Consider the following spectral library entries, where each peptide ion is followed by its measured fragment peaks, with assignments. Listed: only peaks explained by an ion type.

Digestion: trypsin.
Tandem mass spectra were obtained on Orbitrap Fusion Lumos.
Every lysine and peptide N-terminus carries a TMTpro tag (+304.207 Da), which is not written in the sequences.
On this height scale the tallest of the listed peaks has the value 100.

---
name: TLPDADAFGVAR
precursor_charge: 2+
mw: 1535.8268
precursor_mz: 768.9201
productMz: [620.351, 806.413, 1018.490, 519.346, 406.262, 917.488, 731.427, 1131.582, 175.119, 988.523, 399.149, 759.913, 1192.616, 501.332, 491.350, 305.214, 470.188, 229.130, 378.266, 617.257, 246.158]
y: [100, 61, 37, 27, 24, 21, 20, 16, 11, 9, 9, 8, 7, 5, 5, 5, 4, 4, 4, 4, 4]
ann: ["y6", "y8", "y10", "b2", "b1", "b6", "b4", "y11", "y1", "b7", "internal PDAD", "p-H2O++", "b9", "b2-H2O", "a2", "tag ion", "internal PDADA", "y2-NH3", "a1", "internal PDADAF", "y2"]
Confidence in the match: 0.99

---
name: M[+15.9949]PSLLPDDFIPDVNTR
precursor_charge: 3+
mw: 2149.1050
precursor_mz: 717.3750
productMz: [701.357, 749.418, 328.113, 452.249, 489.277, 862.502, 1289.613, 1288.617, 636.334, 475.182, 721.424, 798.501, 814.443, 120.081, 685.422, 1076.539, 961.506, 618.324, 351.182, 1270.610, 1191.564, 604.306, 572.339]
y: [100, 49, 38, 37, 35, 35, 24, 23, 19, 17, 15, 15, 15, 14, 12, 12, 11, 10, 8, 7, 7, 7, 6]
ann: ["y6", "b4", "internal PDD", "b1", "y4", "b5", "y11 13C", "y11", "b3", "internal PDDF", "a4", "b5-CH4SO", "y7", "immonium F", "b4-CH4SO", "y9", "y8", "b3-H2O", "y6++", "y11-H2O", "y10", "y5", "b3-CH4SO"]
Confidence in the match: 0.99

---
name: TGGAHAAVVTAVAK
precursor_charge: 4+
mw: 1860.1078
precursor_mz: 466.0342
productMz: [435.741, 485.275, 400.222, 522.356, 451.319, 576.327, 364.704, 591.341, 534.809, 110.071, 305.213, 621.424, 728.399, 611.848, 261.682]
y: [100, 59, 48, 44, 41, 35, 35, 12, 10, 9, 6, 4, 3, 3, 2]
ann: ["b7++", "b8++", "b6++", "y2", "y1", "b10-H2O++", "b5++", "b4", "b9++", "immonium H", "tag ion", "y3", "b5", "b11-H2O++", "y2++"]
Confidence in the match: 0.99